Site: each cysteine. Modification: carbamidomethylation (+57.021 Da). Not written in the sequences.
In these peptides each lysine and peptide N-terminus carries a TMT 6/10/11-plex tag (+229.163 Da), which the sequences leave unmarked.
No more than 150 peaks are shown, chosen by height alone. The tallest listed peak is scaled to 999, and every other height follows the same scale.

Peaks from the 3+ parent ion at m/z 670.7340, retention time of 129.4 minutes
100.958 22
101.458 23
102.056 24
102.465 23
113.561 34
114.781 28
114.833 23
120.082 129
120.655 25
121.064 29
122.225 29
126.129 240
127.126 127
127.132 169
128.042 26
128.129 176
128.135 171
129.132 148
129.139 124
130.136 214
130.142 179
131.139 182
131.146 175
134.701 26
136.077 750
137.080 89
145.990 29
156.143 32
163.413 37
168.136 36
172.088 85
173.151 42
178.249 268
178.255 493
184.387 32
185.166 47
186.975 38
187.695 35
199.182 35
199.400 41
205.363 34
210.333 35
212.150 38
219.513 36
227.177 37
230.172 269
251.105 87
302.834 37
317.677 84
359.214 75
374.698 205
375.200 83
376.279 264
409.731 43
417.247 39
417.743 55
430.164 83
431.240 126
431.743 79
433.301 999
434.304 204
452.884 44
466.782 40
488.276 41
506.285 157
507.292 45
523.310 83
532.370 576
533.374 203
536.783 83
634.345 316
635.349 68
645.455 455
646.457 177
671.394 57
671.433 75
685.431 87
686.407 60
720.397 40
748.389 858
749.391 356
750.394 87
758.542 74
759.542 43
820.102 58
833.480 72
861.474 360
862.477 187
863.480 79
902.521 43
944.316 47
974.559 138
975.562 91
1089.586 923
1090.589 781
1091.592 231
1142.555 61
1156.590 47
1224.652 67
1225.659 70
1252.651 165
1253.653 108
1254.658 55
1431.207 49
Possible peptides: {"EFQNLLDYILVGK": "secure"}
Modifications: only the fixed ones
Share of listed intensity explained: 77%
Bonds covered: 12 of 12
Neutral mass: 2009.180 Da
Peak assignments: y1 (376.28) | y2 (433.30) | y3 (532.37) | y4 (645.46) | y5 (758.54) | b1 (359.21) | b2 (506.29) | b3 (634.35) | b4 (748.39) | b5 (861.47) | b6 (974.56) | b7 (1089.59) | b8 (1252.65) | b2-H2O (488.28) | a4 (720.40) | a5 (833.48) | a8 (1224.65) | int LL-CO (199.18) | int LL (227.18) | imm(E) (102.06) | imm(F) (120.08) | imm(Y) (136.08) | whole tag (230.17) | tag reporter (126.13) | tag reporter (127.13) | tag reporter (127.13) | tag reporter (128.13) | tag reporter (128.14) | tag reporter (129.13) | tag reporter (129.14) | tag reporter (130.14) | tag reporter (130.14) | tag reporter (131.14) | tag reporter (131.15) | imm(Y) iso1 (137.08) | y2 iso1 (434.30) | b2 iso1 (507.29) | y3 iso1 (533.37) | b3 iso1 (635.35) | y4 iso1 (646.46) | b4 iso1 (749.39) | b4 iso2 (750.39) | y5 iso1 (759.54) | b5 iso1 (862.48) | b5 iso2 (863.48) | b6 iso1 (975.56) | b7 iso1 (1090.59) | b7 iso2 (1091.59) | a8 iso1 (1225.66) | b8 iso1 (1253.65) | b8 iso2 (1254.66)

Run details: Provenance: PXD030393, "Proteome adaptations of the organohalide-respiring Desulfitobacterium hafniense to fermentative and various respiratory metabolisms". Species: Desulfitobacterium hafniense DCB-2. Recorded for this sample: strain: DCB-2; material: cells; extract: OFF-Gel peptide fraction; fraction: 01. The peptides result from digestion with trypsin. Peptides were fragmented with HCD and the spectra were recorded on Orbitrap Fusion Lumos.